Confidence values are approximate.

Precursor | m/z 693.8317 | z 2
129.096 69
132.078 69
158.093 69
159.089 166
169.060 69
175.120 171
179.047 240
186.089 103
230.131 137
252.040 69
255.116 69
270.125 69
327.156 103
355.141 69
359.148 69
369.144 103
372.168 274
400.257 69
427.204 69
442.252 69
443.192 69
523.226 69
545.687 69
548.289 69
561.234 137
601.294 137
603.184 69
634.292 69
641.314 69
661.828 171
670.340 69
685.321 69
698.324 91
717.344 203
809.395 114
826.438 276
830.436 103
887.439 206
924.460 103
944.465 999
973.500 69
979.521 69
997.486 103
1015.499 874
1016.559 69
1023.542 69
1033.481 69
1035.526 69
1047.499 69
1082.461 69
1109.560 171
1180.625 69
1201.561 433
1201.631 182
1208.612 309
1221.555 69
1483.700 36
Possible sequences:
1. GQWAGGLRPDAVC[Carbamidomethyl]	99%
PTMs: carbamidomethylation on C13
Molecular formula: C59H91N19O18S
Monoisotopic mass: 1385.6510 Da
Observed mass: 1385.649 Da
Peak labels: 179.047 (y1), 561.234 (y5), 717.344 (y6), 887.439 (y8), 944.465 (y9), 1015.499 (y10), 1201.561 (y11), 601.294 (y11^2), 186.089 (b2), 372.168 (b3), 670.340 (b7), 826.438 (b8), 1109.560 (b11), 1208.612 (b12), 997.486 (y10-H2O), 169.060 (b2-NH3), 355.141 (b3-NH3), 809.395 (b8-NH3), 158.093 (a2), 1180.625 (a12), 685.321 (parent-NH3^2), 159.089 (Imm-W)

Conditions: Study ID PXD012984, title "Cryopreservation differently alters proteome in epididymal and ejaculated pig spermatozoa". Sample species: Sus scrofa domesticus. The sample: material: spermatozoa. Digestion of the proteins employed trypsin. Acquired on TripleTOF 5600.